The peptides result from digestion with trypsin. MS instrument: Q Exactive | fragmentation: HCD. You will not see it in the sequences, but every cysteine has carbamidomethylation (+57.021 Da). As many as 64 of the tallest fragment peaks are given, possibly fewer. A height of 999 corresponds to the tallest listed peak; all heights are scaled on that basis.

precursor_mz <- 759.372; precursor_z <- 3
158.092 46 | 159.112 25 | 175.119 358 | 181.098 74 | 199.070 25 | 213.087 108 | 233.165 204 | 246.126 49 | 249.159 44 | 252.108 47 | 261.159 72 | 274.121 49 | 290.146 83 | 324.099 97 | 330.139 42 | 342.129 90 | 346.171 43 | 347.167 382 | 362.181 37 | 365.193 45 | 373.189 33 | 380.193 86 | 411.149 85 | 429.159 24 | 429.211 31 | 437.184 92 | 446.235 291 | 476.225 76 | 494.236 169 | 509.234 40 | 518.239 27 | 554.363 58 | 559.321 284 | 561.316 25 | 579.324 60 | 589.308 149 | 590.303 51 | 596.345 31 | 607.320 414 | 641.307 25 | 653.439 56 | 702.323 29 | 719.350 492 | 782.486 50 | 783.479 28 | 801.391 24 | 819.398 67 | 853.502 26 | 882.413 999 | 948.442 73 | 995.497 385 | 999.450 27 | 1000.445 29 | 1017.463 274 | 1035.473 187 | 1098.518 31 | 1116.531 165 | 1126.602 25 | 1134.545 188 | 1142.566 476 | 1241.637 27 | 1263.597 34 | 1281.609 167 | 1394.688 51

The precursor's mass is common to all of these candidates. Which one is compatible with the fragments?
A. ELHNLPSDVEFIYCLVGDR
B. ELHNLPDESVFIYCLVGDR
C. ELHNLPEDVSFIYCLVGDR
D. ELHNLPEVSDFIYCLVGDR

Candidate B. b and y ions matched: 16 for A, 21 for B, 17 for C and 16 for D.

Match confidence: 0.99
Assignments: y1 = 175.12, y2 = 290.15, y3 = 347.17, y4 = 446.24, y5 = 559.32, y6 = 719.35, y7 = 882.41, y8 = 995.50, y9 = 1142.57, y10 = 1241.64, b3 = 380.19, b4 = 494.24, b5 = 607.32, b7 = 819.40, b8 = 948.44, b9 = 1035.47, b9++ = 518.24, b10 = 1134.55, b11 = 1281.61, b11++ = 641.31, b12 = 1394.69, y1-NH3 = 158.09, y3-NH3 = 330.14, y4-NH3 = 429.21, y6-NH3 = 702.32, b3-H2O = 362.18, b4-H2O = 476.23, b5-H2O = 589.31, b7-H2O = 801.39, b9-H2O = 1017.46, b9-H2O++ = 509.23, b10-H2O = 1116.53, b11-H2O = 1263.60, a5 = 579.32, int(PD) = 213.09, int(FI-CO) = 233.17, int(CL-CO) = 246.13, int(HN) = 252.11, int(FI) = 261.16, int(CL) = 274.12, int(YC) = 324.10, int(PDE) = 342.13, int(LHN) = 365.19, int(CLV) = 373.19, int(PDES) = 429.16, int(IYC) = 437.18